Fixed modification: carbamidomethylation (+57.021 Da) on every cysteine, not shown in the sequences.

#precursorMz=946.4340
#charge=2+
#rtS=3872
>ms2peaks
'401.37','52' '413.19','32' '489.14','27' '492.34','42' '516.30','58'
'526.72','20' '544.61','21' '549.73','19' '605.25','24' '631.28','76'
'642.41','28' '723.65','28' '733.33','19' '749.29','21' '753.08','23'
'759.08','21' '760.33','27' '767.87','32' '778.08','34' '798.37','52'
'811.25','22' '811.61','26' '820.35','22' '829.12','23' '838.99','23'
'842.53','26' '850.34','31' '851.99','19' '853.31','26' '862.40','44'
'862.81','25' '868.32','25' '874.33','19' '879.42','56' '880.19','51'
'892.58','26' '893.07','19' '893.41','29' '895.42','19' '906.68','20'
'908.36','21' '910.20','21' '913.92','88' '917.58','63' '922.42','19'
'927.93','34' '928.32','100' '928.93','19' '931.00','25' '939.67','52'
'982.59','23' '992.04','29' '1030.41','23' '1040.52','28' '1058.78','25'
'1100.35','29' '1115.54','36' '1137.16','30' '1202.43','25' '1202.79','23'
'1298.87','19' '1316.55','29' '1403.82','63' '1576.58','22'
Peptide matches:
1. GGTAAMSNSGPVGAELEESK | 99%
Modifications: none
Calculated mass: 1890.8629 Da
Explained intensity: 22%
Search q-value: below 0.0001
Protein match: Eukaryotic translation initiation factor 2A (AB1Y20_017683, A0AB34JLY2)
Location: 486-505
Taxon: Prymnesium parvum
Order not shown by the fragments: G1-T3, G10-V12, G13-E15, E17-K20
What each peak is: y4 at 492.34; y5 +L at 605.25; y8 +GAE at 862.40; y11 +GPV at 1115.54; y12 +S at 1202.43; y13 +N at 1316.55; y14 +S at 1403.82; y15++ +M at 767.87; y17++ +AA at 838.99; b6 at 489.14; b12 at 1030.41; y10-H2O at 1040.52; b9-NH3 at 760.33; a9 at 749.29

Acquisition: The sample was taken from Prymnesium parvum. Sample details: strain: 12B1; material: lyophilized cell pellet; extract: tryptic peptides (urea/SDS lysate). Digestion of the proteins employed trypsin. Note that the data were acquired on Orbitrap Fusion with CID fragmentation. Fragment m/z values are accurate only to about 0.5.